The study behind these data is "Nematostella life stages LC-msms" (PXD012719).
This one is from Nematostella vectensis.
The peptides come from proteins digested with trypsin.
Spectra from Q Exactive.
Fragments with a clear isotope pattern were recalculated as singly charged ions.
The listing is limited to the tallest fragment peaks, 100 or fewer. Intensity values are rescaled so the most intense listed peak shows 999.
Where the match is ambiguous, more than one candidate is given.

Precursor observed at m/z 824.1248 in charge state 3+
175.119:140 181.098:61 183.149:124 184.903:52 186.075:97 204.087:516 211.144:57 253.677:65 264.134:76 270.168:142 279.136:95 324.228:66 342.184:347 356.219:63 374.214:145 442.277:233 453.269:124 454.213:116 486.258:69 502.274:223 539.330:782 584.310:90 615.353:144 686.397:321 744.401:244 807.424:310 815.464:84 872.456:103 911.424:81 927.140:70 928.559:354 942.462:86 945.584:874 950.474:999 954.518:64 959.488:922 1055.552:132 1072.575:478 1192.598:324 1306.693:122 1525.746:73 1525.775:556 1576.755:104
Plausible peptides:
- QILGIHGLLPPC[Carbamidomethyl]VISQEIQAQR, probability 0.90
Modifications: carbamidomethylation on C12; Theoretical neutral mass: 2469.3526 Da; Bond coverage: 9 of 21; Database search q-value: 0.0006; Precursor neutral mass: 2469.353 Da
Identified fragments:
* 959.488 = y8
* 945.584 = b9
* 1525.775 = y13
* 1072.575 = y9
* 928.559 = b9-NH3
* 744.401 = y6
* 502.274 = y4
* 374.214 = y3
* 615.353 = y5
* 175.119 = y1
* 1055.552 = y9-NH3
* 183.149 = int. LP-CO
* 454.213 = int. PPC[Carbamidomethyl]V
* 872.456 = y7
* 942.462 = y8-NH3
* 815.464 = b8-NH3
* 324.228 = int. LLP
* 211.144 = int. LP